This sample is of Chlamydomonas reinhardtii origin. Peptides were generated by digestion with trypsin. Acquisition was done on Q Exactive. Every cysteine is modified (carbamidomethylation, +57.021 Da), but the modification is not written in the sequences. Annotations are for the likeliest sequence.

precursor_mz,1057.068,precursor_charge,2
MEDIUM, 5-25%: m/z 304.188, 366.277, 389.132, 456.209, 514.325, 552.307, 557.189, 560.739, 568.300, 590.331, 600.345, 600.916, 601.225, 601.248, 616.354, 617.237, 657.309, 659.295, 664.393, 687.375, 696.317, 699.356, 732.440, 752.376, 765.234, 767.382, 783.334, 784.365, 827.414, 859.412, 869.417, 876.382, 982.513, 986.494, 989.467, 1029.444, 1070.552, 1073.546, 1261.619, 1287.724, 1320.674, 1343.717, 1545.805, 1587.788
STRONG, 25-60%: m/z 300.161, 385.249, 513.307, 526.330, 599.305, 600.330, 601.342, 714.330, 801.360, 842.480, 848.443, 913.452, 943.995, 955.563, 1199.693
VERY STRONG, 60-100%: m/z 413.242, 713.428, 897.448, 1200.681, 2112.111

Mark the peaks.
- b3, 300.161
- int. DEGS, 389.132
- b4, 413.242
- y5, 513.307
- b5, 526.330
- y6, 600.345
- int. PFLELS, 687.375
- y7, 713.428
- b7-H2O, 752.376
- b8, 827.414
- y8, 842.480
- y9, 955.563
- y11, 1199.693
- y13, 1343.717
- y15, 1587.788

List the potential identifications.
IDALLDEGSPFLELSPLAGR
Confidence in the match: 0.99

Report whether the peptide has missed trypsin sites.
The peptide contains none.

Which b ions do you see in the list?
b3, b4, b5 and b8.